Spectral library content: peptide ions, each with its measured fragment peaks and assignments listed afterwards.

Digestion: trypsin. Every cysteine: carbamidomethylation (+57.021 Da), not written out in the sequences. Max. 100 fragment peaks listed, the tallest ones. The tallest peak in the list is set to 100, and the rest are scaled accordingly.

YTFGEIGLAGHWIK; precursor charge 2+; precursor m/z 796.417
881.50=100 y8
120.08=46 imm(F)
237.12=44 a2
136.08=44 imm(Y)
994.58=40 y9
1180.64=40 y11
334.14=35 int. FGE
192.10=32
711.39=32 y6
247.11=30 b2-H2O
265.12=29 b2
1327.71=27 y12
640.36=26 y5
735.39=25
147.11=19 y1
446.27=19 y3
824.48=17 y7
129.10=17 y1-H2O
221.13=15 int. TF-CO
622.31=15
394.18=14 b3-H2O
205.10=14 int. FG
435.19=13 int. TFGE
664.36=12 y12^2+
249.12=11 int. TF
598.25=10 b5
1123.62=10 y10
1182.63=9
583.33=9 y4
260.20=9 y2
306.14=9 int. TFG
130.09=9 y1-NH3
436.23=9
921.46=8
110.07=8 imm(H)
469.21=8 b4
452.20=8 int. AGHW
565.29=7
580.24=7 b5-H2O
187.07=7 int. GE
1068.52=7
381.17=7 int. GHW
300.15=7 int. GEI
707.40=7
549.31=6
408.23=6
215.14=6 int. EI-CO
243.13=6 int. EI
1034.54=6
230.08=5
848.47=5
324.14=5 int. HW
159.09=5 imm(W)
447.22=5 int. FGEI
175.12=5
594.31=5
1332.63=5 b12
570.25=5 a5
272.17=5
417.18=4
714.88=4 y13^2+
1162.63=4 y11-H2O
553.23=4
854.45=4
590.83=4 y11^2+
678.36=4
195.09=4 int. GH
102.06=4 imm(E)
1428.75=4 y13
773.42=4
419.23=4
202.09=4
535.22=4
666.32=4
197.13=4
683.34=4 a6
530.26=4
424.21=4
177.10=4 int. FG-CO
504.24=3
497.79=3 y9^2+
703.39=3
201.12=3
185.16=3
494.25=2 int. GHWI
863.49=2
988.52=2
947.45=2
1146.56=2 b11
694.32=2
357.18=2 int. GEIG
893.46=2
655.86=2
718.38=2
693.32=2 b6-H2O
711.34=2 b6
303.32=2
411.22=2
1105.62=2 y10-H2O
315.17=2
Match probability: 0.99

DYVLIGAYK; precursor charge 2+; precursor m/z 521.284
251.10=100 a2
279.10=36 b2
136.08=35 imm(Y)
301.06=34
664.40=34 y6
299.06=30
214.29=29
763.47=29 y7
551.32=27 y5
143.12=26 int. IG-CO
438.23=25 y4
129.10=24 y1-H2O
120.08=21
310.17=18 y2
242.15=17 int. IGA
147.11=15 y1
171.11=12 int. IG
800.49=12
167.06=11
175.12=11
417.03=11
346.97=11
131.12=10
378.16=10 b3
110.07=9
214.28=9
626.30=9
757.33=9
625.29=8
197.13=8
381.21=8 y3
130.09=8 y1-NH3
701.42=7
361.02=5
215.14=4
199.18=4
223.06=4
185.16=4 int. VL-CO
229.12=4
303.32=4
221.13=4
239.09=4
911.52=3
283.14=3
149.04=3
233.09=3
870.42=3
159.09=3
459.29=3
344.98=3
187.14=3
283.05=3
169.05=3
355.23=3 int. LIGA
213.16=3 int. VL
260.20=3
281.05=3
187.11=3
284.17=3
803.43=3
183.11=3
201.12=3
159.08=3
345.97=2
344.61=2
Match probability: 0.99

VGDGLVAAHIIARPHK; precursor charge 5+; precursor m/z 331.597
110.07=100 imm(H)
721.45=97 y6
318.53=74
129.10=67 a2
209.10=66
223.15=65
280.14=63 int. AAH
834.53=58 y7
329.14=58 b4
324.53=56 y8^3+
486.30=55 y8^2+
143.12=49
414.23=48 a5
371.89=47 y10^3+
365.89=45
251.15=45
315.17=43
608.36=43 y5
557.33=39 y10^2+
147.11=36 y1
297.16=36
230.08=35 int. GDG
593.35=34
343.16=34 int. GDGL
130.09=30 y1-NH3
120.08=30
706.43=29
115.09=29
422.25=27
521.82=27 y9^2+
171.11=27
442.23=24 b5
348.21=24 y9^3+
417.77=23 y7^2+
272.12=23 b3
703.44=22
322.19=22 int. AHI
262.13=20
342.21=19
575.34=19
157.10=19 b2
688.42=19
177.10=19
173.06=18
408.76=18
192.08=18
393.22=17 int. AAHI
199.18=17
493.29=16
181.11=16
590.35=16
477.29=16
127.05=16
235.12=16
547.35=15
458.30=15
225.16=15
413.25=15
143.08=14
361.23=14 y6^2+
301.15=13 a4
207.62=13
284.12=12
816.52=12
381.22=12 y3
166.06=12
397.21=12
396.22=11
457.77=11
660.43=11
341.23=11 int. IAR
484.28=11
352.22=10
399.25=10
480.27=10
340.19=10
283.14=9
817.50=9 y7-NH3
178.13=9
175.12=8
512.81=8
260.20=8
435.27=7 int. AHII
241.12=7
270.18=7 int. GLV
365.23=7
325.15=7
438.28=7 int. IARP
537.32=7 y4
197.16=7
138.07=7
363.21=7 y3-H2O
548.33=7
454.31=7 int. IIAR
176.99=6
211.12=6
233.16=6
145.06=6
505.32=6
266.50=6
Match probability: 0.99

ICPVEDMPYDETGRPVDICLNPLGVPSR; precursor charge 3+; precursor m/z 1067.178
1178.09=100 y21^2+
1463.71=78 y26^2+
274.12=38 b2
1243.61=38 y22^2+
1365.64=35 y24^2+
131.12=30
169.13=27 int. PV-CO
441.20=26 int. PVED
991.02=19 y18^2+ iso1
1301.12=19 y23^2+
1225.67=19 y11
197.13=16 int. PV
257.09=14
990.52=13 y18^2+
976.14=13 y26^3+
326.17=12 int. PVE
246.13=12 a2
725.43=11 y7
572.24=10 int. PVEDM
1415.17=9 y25^2+
1357.14=7 y24-NH3^2+
357.16=7 int. CPV
1129.56=6 y20^2+
1029.48=6 y27^3+
1130.52=6
1048.03=5 y19^2+
359.20=5 y3
970.47=5
1701.73=5
926.00=5 y17^2+
496.24=5
1455.19=5 y26-NH3^2+
816.46=5
875.48=4 y16^2+
303.32=4
129.10=3
1356.63=3 y24-H2O^2+
707.07=3
157.13=2
1536.81=2 y14
136.08=2 imm(Y)
342.18=2 y3-NH3
1156.57=2
1045.84=2
1023.81=2
1505.63=2
240.07=2
1293.76=2
1454.69=2 y26-H2O^2+
1340.70=2 y12
201.12=2
1293.12=2
215.14=2
785.73=2
269.83=2
875.97=2
423.19=2
169.70=1
407.11=1
Match probability: 0.99

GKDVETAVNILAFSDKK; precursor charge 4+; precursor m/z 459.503
120.08=100 imm(F)
129.10=89 y1-H2O
695.37=63 y6
200.14=54
808.45=50 y7
136.08=48
147.11=47 y1
175.12=42
186.12=36 b2
214.12=35
624.33=33 y5
275.21=30 y2
110.07=28
199.18=27
130.09=26 y1-NH3
173.13=25
228.13=24
157.13=22
377.69=22
183.15=21
102.06=21 imm(E)
437.20=21
706.42=20
143.12=20
477.27=19 y4
201.12=19
187.11=18 y3-NH3^2+
173.09=18
183.11=18
400.22=17 b4
185.13=16
355.67=16
171.11=16
215.14=16
130.05=16
211.14=15
219.11=15
226.12=14
227.17=14
301.15=14 b3
233.16=14
187.14=13
145.10=13
537.23=13
285.16=13 int. AVN
191.12=13
244.13=13
258.14=12
683.33=12 b7-H2O
921.53=12 y8
169.10=12 b2-NH3
529.26=12 b5
701.34=11 b7
288.20=11
589.81=11
141.10=11
612.30=11 b6-H2O
282.18=11
197.13=10
658.39=10
248.16=10
346.18=10
159.09=10
327.20=10 int. VNI
1035.58=9 y9
412.18=9
262.14=9
559.35=8
104.05=8
101.07=8
235.11=8
896.45=7 b9-H2O
159.08=5
213.16=5
130.06=5
157.10=5
229.12=5
328.17=5
240.13=5
169.13=5
155.12=5
518.29=5 y9^2+
185.16=5
815.47=5
204.13=4
245.19=4
247.11=4
341.22=4 int. NIL
283.14=4 b3-H2O
630.30=4 b6
331.20=4
495.83=4
242.15=4
390.23=4 y3
461.27=4 y8^2+
209.09=4
446.27=4
818.36=4
721.35=4
917.51=4
Match probability: 0.99

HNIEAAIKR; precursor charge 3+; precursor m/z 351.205
588.34=100
175.12=70 y1
110.07=67 imm(H)
129.10=57
303.21=39 y2
416.30=38 y3
365.19=36 b3
252.11=36 b2
487.33=34 y4
136.08=33
157.13=32 int. AI-CO
329.15=32
147.11=30
120.08=29
200.14=29 y3-NH3^2+
558.37=26 y5
494.23=24 b4
347.18=23 b3-H2O
102.06=21 imm(E)
517.30=21
687.41=20 y6
288.20=20
260.20=18
197.13=18
130.09=17
185.13=15 int. AI
565.27=14 b5
499.29=13
199.18=12
279.69=12 y5^2+
258.11=12
201.12=11
636.31=11 b6
475.25=10
208.65=10 y3^2+
537.28=10 a5
173.09=10 int. EA-CO
500.28=9
703.37=9
388.26=9
244.17=9 y4^2+
403.23=8
207.09=8
176.11=8
145.10=7
371.23=7
228.13=7 int. NI
368.89=7
632.33=7
216.59=7
158.09=7 y1-NH3
143.12=7
246.16=7
218.15=6
221.13=6
101.07=6
216.58=6
128.11=6
201.09=6 int. EA
242.19=4 int. IK
130.05=4
402.25=4
286.19=4 y2-NH3
129.07=4
204.13=4
547.25=3
289.19=3
171.11=3
115.09=3 int. AA-CO
504.28=3
503.30=3
215.14=3 int. IE-CO
466.24=3 a4
185.16=3
183.11=3
487.30=3
570.32=3
417.24=3
261.16=3
442.23=3
374.25=3
246.18=3
370.24=3
208.11=3
345.22=3
224.14=3
173.13=3
242.15=3
143.08=3 int. AA
571.31=3
235.08=3 b2-NH3
304.16=3
243.13=3 int. IE
669.40=3 y6-H2O
155.08=2
457.78=2 y8^2+
155.12=2
219.15=2
271.18=2 y5-NH3^2+
226.15=2
Match probability: 0.99